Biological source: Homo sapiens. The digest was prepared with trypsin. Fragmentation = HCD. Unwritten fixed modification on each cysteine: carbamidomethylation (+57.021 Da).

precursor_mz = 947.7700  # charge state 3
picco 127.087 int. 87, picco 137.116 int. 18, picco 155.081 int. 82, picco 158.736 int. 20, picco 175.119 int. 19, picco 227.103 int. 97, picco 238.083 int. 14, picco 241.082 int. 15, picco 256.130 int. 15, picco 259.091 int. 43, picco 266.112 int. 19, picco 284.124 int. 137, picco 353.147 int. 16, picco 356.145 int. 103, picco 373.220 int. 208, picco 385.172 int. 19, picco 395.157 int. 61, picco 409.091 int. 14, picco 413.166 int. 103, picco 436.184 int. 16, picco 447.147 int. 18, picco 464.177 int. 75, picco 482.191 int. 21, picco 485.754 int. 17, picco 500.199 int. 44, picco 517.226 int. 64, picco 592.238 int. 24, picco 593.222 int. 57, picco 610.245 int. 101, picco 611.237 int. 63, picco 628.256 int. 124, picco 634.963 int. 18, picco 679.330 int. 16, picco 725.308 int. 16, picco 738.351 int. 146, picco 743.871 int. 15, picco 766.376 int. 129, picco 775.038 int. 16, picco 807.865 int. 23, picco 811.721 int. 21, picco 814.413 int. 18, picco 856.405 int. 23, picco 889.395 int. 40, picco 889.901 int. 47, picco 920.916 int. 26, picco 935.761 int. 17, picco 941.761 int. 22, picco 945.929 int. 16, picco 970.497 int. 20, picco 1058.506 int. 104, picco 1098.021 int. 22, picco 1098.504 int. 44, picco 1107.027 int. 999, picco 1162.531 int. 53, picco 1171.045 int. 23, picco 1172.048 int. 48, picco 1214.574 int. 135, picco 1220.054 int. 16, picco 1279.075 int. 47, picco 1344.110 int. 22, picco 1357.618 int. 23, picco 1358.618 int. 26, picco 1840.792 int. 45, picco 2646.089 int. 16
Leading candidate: GPEESQPPQLYAADEEEAPGTRDPTR selected as M+1
Est. probability: 0.90
Modified residues: none
Calculated mass: 2839.2897 Da
Share of listed intensity explained: 77%
Backbone bonds with an ion: 13 of 25
Protein match: Exosome complex component MTR3 (EXOSC6, Q5RKV6)
Location: 10-35
Protein's organism: Homo sapiens
Neutral mass: 2840.288 Da (M+1 peak)
Residues the ladder does not order: G1-P2, P8-Q9, A12-D14, A18-D23, P24-T25
Labelled peaks: a2+ at 127.087; b2+ at 155.081; y1+ at 175.119; internal PE at 227.103; internal EE-H2O at 241.082; a3+ at 256.130; internal EE at 259.091; b3-H2O+ at 266.112; b3+ at 284.124; internal PEE at 356.145; y3+ at 373.220; a4+ at 385.172; b4-H2O+ at 395.157; b4+ at 413.166; b5-H2O+ at 482.191; y9++ at 485.754; b5+ at 500.199; b6-H2O+ at 610.245; b6-NH3+ at 611.237; b6+ at 628.256; y12++ at 679.330; b7+ at 725.308; y15++ at 807.865; y16++ at 889.395; y16++ 13C at 889.901; precursor-NH3+++ at 941.761; y17++ at 945.929; y9+ at 970.497; y19++ at 1058.506; y20-H2O++ at 1098.021; y20-NH3++ at 1098.504; y20++ at 1107.027; y21-NH3++ at 1162.531; y21++ at 1171.045; y22++ at 1214.574; y23++ at 1279.075; y12+ at 1357.618; y12+ 13C at 1358.618